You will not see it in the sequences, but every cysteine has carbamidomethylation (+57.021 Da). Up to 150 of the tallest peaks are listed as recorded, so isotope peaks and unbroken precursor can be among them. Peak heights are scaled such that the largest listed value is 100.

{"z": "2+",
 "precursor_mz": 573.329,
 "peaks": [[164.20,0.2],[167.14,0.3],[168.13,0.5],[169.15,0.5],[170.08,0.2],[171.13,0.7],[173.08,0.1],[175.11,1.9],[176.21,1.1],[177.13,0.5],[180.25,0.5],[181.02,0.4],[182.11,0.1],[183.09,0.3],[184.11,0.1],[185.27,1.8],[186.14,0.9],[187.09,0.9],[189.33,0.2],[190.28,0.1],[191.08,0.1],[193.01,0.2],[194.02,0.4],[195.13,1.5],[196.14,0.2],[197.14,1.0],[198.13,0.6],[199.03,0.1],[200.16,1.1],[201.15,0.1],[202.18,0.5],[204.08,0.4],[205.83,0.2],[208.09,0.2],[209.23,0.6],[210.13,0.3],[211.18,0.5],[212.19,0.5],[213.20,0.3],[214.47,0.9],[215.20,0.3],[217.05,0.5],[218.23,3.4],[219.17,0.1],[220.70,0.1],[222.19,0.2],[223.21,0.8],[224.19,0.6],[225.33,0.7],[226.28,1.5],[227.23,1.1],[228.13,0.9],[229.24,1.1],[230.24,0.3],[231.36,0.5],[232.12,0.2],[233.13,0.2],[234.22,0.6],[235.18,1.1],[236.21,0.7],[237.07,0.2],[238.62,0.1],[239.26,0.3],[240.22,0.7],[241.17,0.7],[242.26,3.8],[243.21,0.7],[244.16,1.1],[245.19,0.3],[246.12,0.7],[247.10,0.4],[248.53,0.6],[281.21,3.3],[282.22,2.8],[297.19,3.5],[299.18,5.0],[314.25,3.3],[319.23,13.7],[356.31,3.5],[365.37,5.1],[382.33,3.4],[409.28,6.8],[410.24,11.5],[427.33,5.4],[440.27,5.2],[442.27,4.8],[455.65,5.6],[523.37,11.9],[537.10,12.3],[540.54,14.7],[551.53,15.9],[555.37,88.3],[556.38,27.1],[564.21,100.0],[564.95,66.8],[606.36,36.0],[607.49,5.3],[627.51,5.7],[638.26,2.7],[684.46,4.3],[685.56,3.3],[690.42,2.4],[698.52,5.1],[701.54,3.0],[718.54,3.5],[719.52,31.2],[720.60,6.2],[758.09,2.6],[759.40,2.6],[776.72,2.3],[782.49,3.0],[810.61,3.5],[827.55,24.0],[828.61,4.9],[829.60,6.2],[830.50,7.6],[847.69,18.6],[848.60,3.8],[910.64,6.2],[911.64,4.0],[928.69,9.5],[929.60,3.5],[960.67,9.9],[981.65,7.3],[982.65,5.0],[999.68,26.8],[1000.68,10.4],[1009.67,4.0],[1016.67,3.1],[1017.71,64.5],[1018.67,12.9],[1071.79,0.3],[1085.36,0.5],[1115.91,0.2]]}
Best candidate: KGLQISAETAK
Probability correct: 0.99
Calculated mass: 1144.6452 Da
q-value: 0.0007
Protein match: Uncharacterized protein (NWMN_2405, A0A0H3KAI5)
Residues: 92-102
Observed mass: 1144.643 Da
Ions assigned:
  218.23 y2
  319.23 y3
  410.24 b4-NH3
  427.33 b4
  523.37 b5-NH3
  540.54 b5
  564.21 p-H2O++
  606.36 y6
  607.49 y6 13C
  627.51 b6
  698.52 b7
  701.54 y7-H2O
  719.52 y7
  720.60 y7 13C
  810.61 b8-NH3
  827.55 b8
  828.61 b8 13C
  829.60 y8-H2O
  830.50 y8-NH3
  847.69 y8
  848.60 y8 13C
  910.64 b9-H2O
  928.69 b9
  929.60 b9 13C
  960.67 y9
  981.65 b10-H2O
  999.68 b10
  1017.71 y10
  1018.67 y10 13C

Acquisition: Taxon: Staphylococcus aureus subsp. aureus str. Newman. Conditions of this sample: strain: Newman; material: cells; medium: chemically defined medium without methionine; treatment: methionine addition after methionine deprivation; dose: 10 mM methionine. Protease used: trypsin. Low-resolution MS/MS; allow 0.5 m/z on fragment masses.